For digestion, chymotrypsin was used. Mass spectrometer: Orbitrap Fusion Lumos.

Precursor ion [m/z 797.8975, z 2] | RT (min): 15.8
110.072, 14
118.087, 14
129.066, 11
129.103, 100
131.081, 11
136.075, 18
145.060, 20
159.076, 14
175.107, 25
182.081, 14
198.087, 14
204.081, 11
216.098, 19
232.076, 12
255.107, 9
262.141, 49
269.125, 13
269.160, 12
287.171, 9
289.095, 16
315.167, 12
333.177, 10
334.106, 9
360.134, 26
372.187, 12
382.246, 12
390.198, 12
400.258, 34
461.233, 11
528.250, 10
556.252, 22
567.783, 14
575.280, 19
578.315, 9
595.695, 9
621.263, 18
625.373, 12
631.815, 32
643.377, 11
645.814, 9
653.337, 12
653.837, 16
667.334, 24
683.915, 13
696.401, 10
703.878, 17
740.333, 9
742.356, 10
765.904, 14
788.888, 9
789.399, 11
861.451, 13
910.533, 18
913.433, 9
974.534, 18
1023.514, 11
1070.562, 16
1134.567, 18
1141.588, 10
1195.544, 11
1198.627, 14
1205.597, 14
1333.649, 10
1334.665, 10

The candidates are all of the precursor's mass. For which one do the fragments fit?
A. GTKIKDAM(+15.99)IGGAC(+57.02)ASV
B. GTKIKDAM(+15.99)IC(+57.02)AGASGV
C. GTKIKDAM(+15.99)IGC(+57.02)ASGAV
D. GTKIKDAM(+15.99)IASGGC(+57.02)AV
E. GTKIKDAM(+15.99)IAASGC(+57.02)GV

Result: B, GTKIKDAM(+15.99)IC(+57.02)AGASGV. The number of matched b and y ions is 9 for A, 20 for B, 11 for C, 9 for D and 10 for E.

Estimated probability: 0.99
What each peak is:
118.087,y1+
129.066,int AG
131.081,a2+
145.060,int SG
159.076,b2+
175.107,y2+
198.087,int GAS-H2O
204.081,int C(+57.02)A-CO
216.098,int GAS
232.076,int C(+57.02)A
262.141,y3+
269.160,b3-H2O+
287.171,b3+
289.095,int C(+57.02)AG
315.167,y4-H2O+
333.177,y4+
334.106,int DAM(+15.99)
360.134,int C(+57.02)AGA
372.187,y5-H2O+
382.246,b4-H2O+
390.198,y5+
400.258,b4+
461.233,y6+
567.783,b10++
621.263,y7+
625.373,b6-H2O+
631.815,b12++
643.377,b6+
645.814,y13-H2O++
667.334,b13++
696.401,b7-H2O+
765.904,prec-CH4SO++
788.888,prec-H2O++
789.399,prec-NH3++
861.451,b8+
910.533,b9-CH4SO+
974.534,b9+
1070.562,b10-CH4SO+
1134.567,b10+
1195.544,y12+
1198.627,b12-CH4SO+
1205.597,b11+
1333.649,b13+